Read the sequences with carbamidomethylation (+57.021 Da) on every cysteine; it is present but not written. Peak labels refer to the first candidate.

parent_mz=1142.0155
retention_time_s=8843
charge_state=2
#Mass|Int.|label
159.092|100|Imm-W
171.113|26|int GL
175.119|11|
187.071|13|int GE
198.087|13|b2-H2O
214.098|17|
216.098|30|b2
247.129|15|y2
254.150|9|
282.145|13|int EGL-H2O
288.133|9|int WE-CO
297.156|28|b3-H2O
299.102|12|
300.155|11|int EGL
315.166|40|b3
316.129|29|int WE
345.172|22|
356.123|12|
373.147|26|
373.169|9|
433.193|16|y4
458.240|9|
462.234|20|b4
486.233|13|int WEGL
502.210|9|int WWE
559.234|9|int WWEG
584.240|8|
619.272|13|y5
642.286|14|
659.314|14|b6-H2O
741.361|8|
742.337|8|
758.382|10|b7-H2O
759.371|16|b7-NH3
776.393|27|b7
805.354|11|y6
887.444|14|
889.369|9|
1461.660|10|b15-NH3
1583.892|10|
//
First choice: NTVFTNVGETSDGGVWWEGLD
Confidence: 90%
Error: +1.6 ppm
Bonds covered: 8 of 20
From protein: phosphoenolpyruvate carboxykinase (GTP) (pck2, A0A8C4DW15)
Measured neutral mass: 2282.016 Da
Residues whose order the peaks leave open: N1-T2, T5-V7, G8-V15, E18-G19, L20-D21

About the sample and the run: Biological source: Dicentrarchus labrax. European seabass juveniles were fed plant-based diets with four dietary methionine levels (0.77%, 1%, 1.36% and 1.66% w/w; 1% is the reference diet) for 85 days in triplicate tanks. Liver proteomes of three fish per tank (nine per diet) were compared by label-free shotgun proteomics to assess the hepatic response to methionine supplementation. The sample: material: liver; time: 85 days of feeding. For digestion, trypsin was used. MS used: Q Exactive.